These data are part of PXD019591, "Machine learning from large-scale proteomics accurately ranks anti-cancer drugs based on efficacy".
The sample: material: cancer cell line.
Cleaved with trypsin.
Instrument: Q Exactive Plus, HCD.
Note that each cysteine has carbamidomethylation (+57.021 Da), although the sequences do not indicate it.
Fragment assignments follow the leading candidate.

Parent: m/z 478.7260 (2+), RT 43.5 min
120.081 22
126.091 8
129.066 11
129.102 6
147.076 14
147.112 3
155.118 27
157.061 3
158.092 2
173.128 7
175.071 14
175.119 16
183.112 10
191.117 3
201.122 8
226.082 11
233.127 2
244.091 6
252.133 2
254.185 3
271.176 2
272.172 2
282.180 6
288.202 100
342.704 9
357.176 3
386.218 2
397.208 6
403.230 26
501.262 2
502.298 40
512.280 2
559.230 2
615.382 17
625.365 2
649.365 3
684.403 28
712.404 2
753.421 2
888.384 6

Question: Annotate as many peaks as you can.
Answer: 175.119 y1 +R; 288.202 y2 +I; 403.230 y3 +D; 502.298 y4 +V; 615.382 y5 +L; 175.071 b2 +SS; 158.092 y1-NH3; 271.176 y2-NH3; 684.403 y6-H3PO4; 342.704 y6-H3PO4^2+; 386.218 y7-H3PO4^2+; 157.061 b2-H2O; 244.091 b3-H3PO4; 357.176 b4-H3PO4; 147.076 a2

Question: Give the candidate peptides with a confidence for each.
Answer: SSS[Phospho]LVDIR - firm, 99%

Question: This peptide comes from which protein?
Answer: Alsin (ALS2, Q96Q42), residues 464 to 471.